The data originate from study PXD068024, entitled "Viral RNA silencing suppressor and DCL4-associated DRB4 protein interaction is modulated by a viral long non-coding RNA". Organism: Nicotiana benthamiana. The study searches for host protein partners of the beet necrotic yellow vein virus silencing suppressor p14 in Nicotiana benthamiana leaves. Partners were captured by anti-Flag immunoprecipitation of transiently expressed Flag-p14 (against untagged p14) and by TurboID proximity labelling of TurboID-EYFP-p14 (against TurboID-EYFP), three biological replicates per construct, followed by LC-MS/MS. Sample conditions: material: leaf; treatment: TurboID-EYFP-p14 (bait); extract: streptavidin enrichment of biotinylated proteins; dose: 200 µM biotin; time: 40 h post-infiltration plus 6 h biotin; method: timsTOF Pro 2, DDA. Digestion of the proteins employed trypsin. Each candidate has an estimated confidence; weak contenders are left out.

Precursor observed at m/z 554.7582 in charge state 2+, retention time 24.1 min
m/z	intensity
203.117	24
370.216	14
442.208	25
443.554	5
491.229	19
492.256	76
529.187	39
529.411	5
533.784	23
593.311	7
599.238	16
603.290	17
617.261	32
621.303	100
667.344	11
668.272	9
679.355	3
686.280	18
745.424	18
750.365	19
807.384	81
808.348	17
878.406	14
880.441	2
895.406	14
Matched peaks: y4 (492.256); b5-H2O (599.238); y5-H2O (603.290); b5 (617.261); y5 (621.303); b6-H2O (686.280); y6 (807.384); y7 (878.406)
Assignment: ETAWESVMR 99%
Modified residues: none
Error: -0.0 ppm
Matched intensity: 58%
Precursor neutral mass: 1107.502 Da
Residues whose order the peaks leave open: E1-T2, S6-R9